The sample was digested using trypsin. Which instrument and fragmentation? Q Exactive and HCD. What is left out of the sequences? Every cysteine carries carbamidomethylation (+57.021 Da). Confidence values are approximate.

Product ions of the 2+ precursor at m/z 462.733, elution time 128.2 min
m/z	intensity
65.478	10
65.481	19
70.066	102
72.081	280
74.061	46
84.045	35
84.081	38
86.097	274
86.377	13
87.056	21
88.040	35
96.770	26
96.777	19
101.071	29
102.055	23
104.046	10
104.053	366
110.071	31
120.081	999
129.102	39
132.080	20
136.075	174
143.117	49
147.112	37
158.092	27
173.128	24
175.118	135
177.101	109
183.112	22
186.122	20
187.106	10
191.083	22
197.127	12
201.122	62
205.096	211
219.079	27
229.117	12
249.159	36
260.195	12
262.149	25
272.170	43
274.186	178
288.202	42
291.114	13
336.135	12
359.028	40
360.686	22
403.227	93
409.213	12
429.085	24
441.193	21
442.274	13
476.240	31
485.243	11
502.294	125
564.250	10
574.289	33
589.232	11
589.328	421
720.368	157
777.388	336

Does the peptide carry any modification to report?
None to report.

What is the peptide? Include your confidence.
FGMSVEVR
P(correct): 0.99

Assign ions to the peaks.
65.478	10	unassigned
65.481	19	unassigned
70.066	102	unassigned
72.081	280	imm V
74.061	46	unassigned
84.045	35	imm E-H2O
84.081	38	unassigned
86.097	274	unassigned
86.377	13	unassigned
87.056	21	unassigned
88.040	35	unassigned
96.770	26	unassigned
96.777	19	unassigned
101.071	29	unassigned
102.055	23	imm E
104.046	10	unassigned
104.053	366	imm M
110.071	31	unassigned
120.081	999	imm F
129.102	39	unassigned
132.080	20	unassigned
136.075	174	unassigned
143.117	49	unassigned
147.112	37	unassigned
158.092	27	y1-NH3
173.128	24	unassigned
175.118	135	y1
177.101	109	a2
183.112	22	unassigned
186.122	20	unassigned
187.106	10	int(SV)
191.083	22	int(MS-CO)
197.127	12	unassigned
201.122	62	int(VE-CO)
205.096	211	b2
219.079	27	int(MS)
229.117	12	int(VE)
249.159	36	unassigned
260.195	12	unassigned
262.149	25	unassigned
272.170	43	unassigned
274.186	178	y2
288.202	42	unassigned
291.114	13	unassigned
336.135	12	b3
359.028	40	unassigned
360.686	22	y6(2+)
403.227	93	y3
409.213	12	unassigned
429.085	24	unassigned
441.193	21	unassigned
442.274	13	unassigned
476.240	31	unassigned
485.243	11	unassigned
502.294	125	y4
564.250	10	unassigned
574.289	33	unassigned
589.232	11	unassigned
589.328	421	y5
720.368	157	y6
777.388	336	y7

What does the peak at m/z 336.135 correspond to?
What appears at m/z 336.135 is b3, namely the first 3 residues (FGM), charge 1+.